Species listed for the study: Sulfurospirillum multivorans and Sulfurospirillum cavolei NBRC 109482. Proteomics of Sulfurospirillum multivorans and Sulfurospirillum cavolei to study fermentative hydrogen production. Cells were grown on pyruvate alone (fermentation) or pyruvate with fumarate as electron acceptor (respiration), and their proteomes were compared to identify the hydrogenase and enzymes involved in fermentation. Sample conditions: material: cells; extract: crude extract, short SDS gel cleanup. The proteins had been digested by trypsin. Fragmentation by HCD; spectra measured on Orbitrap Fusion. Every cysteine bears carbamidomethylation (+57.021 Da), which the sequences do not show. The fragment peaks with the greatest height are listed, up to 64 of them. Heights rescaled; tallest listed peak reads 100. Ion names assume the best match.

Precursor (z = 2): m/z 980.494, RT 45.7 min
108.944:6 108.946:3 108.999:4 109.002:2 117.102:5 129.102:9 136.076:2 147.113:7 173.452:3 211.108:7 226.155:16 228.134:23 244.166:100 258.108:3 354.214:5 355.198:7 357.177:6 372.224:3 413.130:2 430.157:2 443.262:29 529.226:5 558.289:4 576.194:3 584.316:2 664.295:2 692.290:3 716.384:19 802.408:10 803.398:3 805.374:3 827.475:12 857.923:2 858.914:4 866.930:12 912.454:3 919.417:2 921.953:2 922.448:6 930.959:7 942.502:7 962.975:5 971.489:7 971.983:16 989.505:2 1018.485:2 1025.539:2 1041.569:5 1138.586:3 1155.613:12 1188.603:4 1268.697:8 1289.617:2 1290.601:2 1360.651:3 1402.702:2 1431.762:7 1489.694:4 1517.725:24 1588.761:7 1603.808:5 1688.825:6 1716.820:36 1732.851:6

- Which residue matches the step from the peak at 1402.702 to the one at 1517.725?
  The gap equals 115.023 and corresponds to aspartate (D), which has a residue mass of 115.027.

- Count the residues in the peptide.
  The peptide is 17 residues long.

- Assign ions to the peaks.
  y1 = 147.113 | y2 = 244.166 | y3 = 372.224 | y4 = 443.262 | y5 = 558.289 | y7 = 827.475 | y8 = 942.502 | y9 = 1041.569 | y10 = 1155.613 | y11 = 1268.697 | y12 = 1431.762 | y12 2+ = 716.384 | y14 = 1603.808 | y14 2+ = 802.408 | y15 = 1732.851 | y15 2+ = 866.930 | y16 2+ = 930.959 | b2 = 228.134 | b3 = 357.177 | b5 = 529.226 | b6 = 692.290 | b7 = 805.374 | b8 = 919.417 | b9 = 1018.485 | b11 = 1289.617 | b12 = 1402.702 | b13 = 1517.725 | b14 = 1588.761 | b15 = 1716.820 | b15 2+ = 858.914 | y1-H2O = 129.102 | y2-H2O = 226.155 | y3-H2O = 354.214 | y3-NH3 = 355.198 | y10-NH3 = 1138.586 | y15-H2O 2+ = 857.923 | y16-H2O 2+ = 921.953 | y16-NH3 2+ = 922.448 | b2-NH3 = 211.108 | a6 = 664.295 | a15 = 1688.825 | precursor-H2O 2+ = 971.489 | precursor-NH3 2+ = 971.983 | QE internal = 258.108 | QEGD internal = 430.157 | imm(Y) = 136.076

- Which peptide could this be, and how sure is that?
  VQEGDYLNVDRLDAQPK
Posterior probability: 0.99

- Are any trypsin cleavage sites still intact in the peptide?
  1 missed: after R11.

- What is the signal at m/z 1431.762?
  You are looking at y12 at m/z 1431.762, which corresponds to the last 12 residues (YLNVDRLDAQPK), charge 1+.

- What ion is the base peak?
  What appears at m/z 244.166 is y2, namely the last 2 residues (PK), charge 1+.

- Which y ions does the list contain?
  y1, y2, y3, y4, y5, y7, y8, y9, y10, y11, y12, y14, y15 and y16.